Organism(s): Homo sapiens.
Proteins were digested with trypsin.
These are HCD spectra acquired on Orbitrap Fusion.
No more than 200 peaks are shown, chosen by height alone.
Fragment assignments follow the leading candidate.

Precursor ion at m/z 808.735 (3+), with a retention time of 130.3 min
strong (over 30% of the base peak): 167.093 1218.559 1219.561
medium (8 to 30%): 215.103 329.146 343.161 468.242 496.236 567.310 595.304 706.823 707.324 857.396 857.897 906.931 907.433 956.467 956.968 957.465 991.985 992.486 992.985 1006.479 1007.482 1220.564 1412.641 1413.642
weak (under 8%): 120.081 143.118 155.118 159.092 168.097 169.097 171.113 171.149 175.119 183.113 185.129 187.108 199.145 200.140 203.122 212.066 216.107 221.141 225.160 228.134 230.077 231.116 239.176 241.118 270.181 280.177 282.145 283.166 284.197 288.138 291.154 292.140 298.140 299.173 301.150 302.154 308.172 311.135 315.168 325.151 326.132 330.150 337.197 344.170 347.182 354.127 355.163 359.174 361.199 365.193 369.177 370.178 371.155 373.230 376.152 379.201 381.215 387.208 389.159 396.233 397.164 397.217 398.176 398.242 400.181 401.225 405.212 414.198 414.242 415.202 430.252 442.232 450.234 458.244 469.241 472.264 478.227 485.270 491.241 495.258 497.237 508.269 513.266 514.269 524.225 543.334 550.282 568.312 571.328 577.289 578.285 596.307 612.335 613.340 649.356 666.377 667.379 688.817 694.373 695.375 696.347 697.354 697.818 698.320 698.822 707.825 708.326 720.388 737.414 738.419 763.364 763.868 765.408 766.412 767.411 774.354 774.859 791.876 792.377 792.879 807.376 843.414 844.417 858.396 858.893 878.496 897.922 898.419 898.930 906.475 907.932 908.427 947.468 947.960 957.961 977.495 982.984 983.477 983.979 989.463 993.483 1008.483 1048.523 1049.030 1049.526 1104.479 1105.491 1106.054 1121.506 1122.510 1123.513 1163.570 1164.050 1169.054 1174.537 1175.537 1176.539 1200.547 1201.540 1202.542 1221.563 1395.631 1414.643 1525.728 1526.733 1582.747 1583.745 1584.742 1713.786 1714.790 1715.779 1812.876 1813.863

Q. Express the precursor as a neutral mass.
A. The value is 2423.183 Da, the product of (m/z − 1.00728) and 3.

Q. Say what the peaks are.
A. 175.12 y1, 361.20 y2, 508.27 y3, 595.30 y4, 696.35 y5, 843.41 y6, 1006.48 y7, 1121.51 y8, 1218.56 y9, 1412.64 y10, 706.82 y10^2+, 1525.73 y11, 763.36 y11^2+, 1582.75 y12, 791.88 y12^2+, 1713.79 y13, 857.40 y13^2+, 906.93 y14^2+, 956.47 y15^2+, 991.99 y16^2+, 1048.52 y17^2+, 215.10 b2, 329.15 b3, 442.23 b4, 513.27 b5, 612.34 b6, 344.17 y2-NH3, 491.24 y3-NH3, 577.29 y4-H2O, 1104.48 y8-NH3, 1200.55 y9-H2O, 1201.54 y9-NH3, 697.82 y10-H2O^2+, 897.92 y14-H2O^2+, 947.47 y15-H2O^2+, 947.96 y15-NH3^2+, 982.98 y16-H2O^2+, 983.48 y16-NH3^2+, 311.14 b3-H2O, 495.26 b5-H2O, 496.24 b5-NH3, 694.37 b7-NH3, 187.11 a2, 301.15 a3, 485.27 a5, 143.12 AV-CO internal, 171.11 AV internal, 171.15 VV-CO internal, 185.13 LA internal, 199.15 VV internal, 200.14 NL-CO internal, 203.12 VM-CO internal, 228.13 NL internal, 230.08 DN internal, 231.12 VM internal, 270.18 AVV internal, 280.18 LH[Carbamidomethyl]-CO internal, 284.20 LAV internal, 288.14 VMG internal, 292.14 H[Carbamidomethyl]P internal, 299.17 NLA internal, 302.15 MGL internal, 308.17 LH[Carbamidomethyl] internal, 343.16 DNL internal, 365.19 GLH[Carbamidomethyl] internal, 376.15 PDY internal, 387.21 VVMG internal, 398.24 NLAV internal, 401.23 AVVM internal, 414.20 DNLA internal, 120.08 immonium F, 159.09 immonium W, 216.11 b2 iso1, 330.15 b3 iso1, 415.20 DNLA internal iso1, 497.24 b5-NH3 iso1, 514.27 b5 iso1, 596.31 y4 iso1, 613.34 b6 iso1, 695.38 b7-NH3 iso1, 697.35 y5 iso1, 698.32 y10-H2O^2+ iso1, 698.82 y10-H2O^2+ iso2, 707.32 y10^2+ iso1, 707.83 y10^2+ iso2, 708.33 y10^2+ iso3, 763.87 y11^2+ iso1, 792.38 y12^2+ iso1, 792.88 y12^2+ iso2, 844.42 y6 iso1, 857.90 y13^2+ iso1, 858.40 y13^2+ iso2, 858.89 y13^2+ iso3, 898.42 y14-H2O^2+ iso1, 907.43 y14^2+ iso1, 907.93 y14^2+ iso2, 908.43 y14^2+ iso3, 956.97 y15^2+ iso1, 957.47 y15^2+ iso2, 957.96 y15^2+ iso3, 983.98 y16-NH3^2+ iso1, 992.49 y16^2+ iso1, 992.99 y16^2+ iso2, 993.48 y16^2+ iso3, 1007.48 y7 iso1, 1008.48 y7 iso2, 1049.03 y17^2+ iso1, 1049.53 y17^2+ iso2, 1105.49 y8-NH3 iso1, 1122.51 y8 iso1, 1123.51 y8 iso2, 1202.54 y9-NH3 iso1, 1219.56 y9 iso1, 1220.56 y9 iso2, 1221.56 y9 iso3, 1413.64 y10 iso1, 1414.64 y10 iso2, 1526.73 y11 iso1, 1583.75 y12 iso1, 1584.74 y12 iso2, 1714.79 y13 iso1, 1715.78 y13 iso2

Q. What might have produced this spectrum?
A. VDNLAVVMGLH[Carbamidomethyl]PDYFTSFWR (0.90)